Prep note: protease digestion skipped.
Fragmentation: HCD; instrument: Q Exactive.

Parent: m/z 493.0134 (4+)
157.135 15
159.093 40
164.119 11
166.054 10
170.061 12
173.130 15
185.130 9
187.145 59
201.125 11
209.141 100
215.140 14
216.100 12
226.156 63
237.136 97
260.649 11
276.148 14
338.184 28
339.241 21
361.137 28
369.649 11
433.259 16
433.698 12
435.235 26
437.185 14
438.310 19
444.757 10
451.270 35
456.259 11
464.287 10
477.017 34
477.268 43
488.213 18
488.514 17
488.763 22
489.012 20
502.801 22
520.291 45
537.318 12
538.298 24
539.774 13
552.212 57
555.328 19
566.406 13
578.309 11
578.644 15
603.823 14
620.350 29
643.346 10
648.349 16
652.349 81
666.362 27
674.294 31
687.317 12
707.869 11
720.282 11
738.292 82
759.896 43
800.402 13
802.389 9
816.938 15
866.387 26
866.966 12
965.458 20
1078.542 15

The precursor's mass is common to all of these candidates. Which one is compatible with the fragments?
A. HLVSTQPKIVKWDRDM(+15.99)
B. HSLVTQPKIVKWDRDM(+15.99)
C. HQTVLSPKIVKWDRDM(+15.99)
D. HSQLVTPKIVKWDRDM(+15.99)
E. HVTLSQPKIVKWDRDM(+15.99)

Chosen: E (HVTLSQPKIVKWDRDM(+15.99)). The b and y ions that match come to 16 for A, 17 for B, 15 for C, 15 for D and 22 for E.

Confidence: 90%
Ions assigned:
* 166.054 = y1
* 437.185 = y3
* 552.212 = y4
* 738.292 = y5
* 369.649 = y5^2
* 866.387 = y6
* 433.698 = y6^2
* 965.458 = y7
* 1078.542 = y8
* 539.774 = y8^2
* 603.823 = y9^2
* 652.349 = y10^2
* 435.235 = y10^3
* 759.896 = y12^2
* 866.966 = y14^2
* 578.309 = y14^3
* 237.136 = b2
* 338.184 = b3
* 451.270 = b4
* 538.298 = b5
* 666.362 = b6
* 502.801 = b9^2
* 488.213 = y4-CH4SO
* 674.294 = y5-CH4SO
* 720.282 = y5-H2O
* 361.137 = y5-NH3^2
* 802.389 = y6-CH4SO
* 620.350 = y10-CH4SO^2
* 643.346 = y10-H2O^2
* 707.869 = y11-NH3^2
* 433.259 = b4-H2O
* 520.291 = b5-H2O
* 260.649 = b5-H2O^2
* 648.349 = b6-H2O
* 209.141 = a2
* 477.017 = precursor-CH4SO^4
* 488.514 = precursor-H2O^4
* 488.763 = precursor-NH3^4
* 173.130 = internal-VT-CO
* 187.145 = internal-TL-CO
* 201.125 = internal-VT
* 215.140 = internal-TL
* 216.100 = internal-SQ
* 226.156 = internal-PK
* 339.241 = internal-PKI
* 438.310 = internal-PKIV
* 566.406 = internal-PKIVK
* 159.093 = imm. W
* 477.268 = precursor-CH4SO^4+i
* 489.012 = precursor-NH3^4+i
* 578.644 = y14^3+i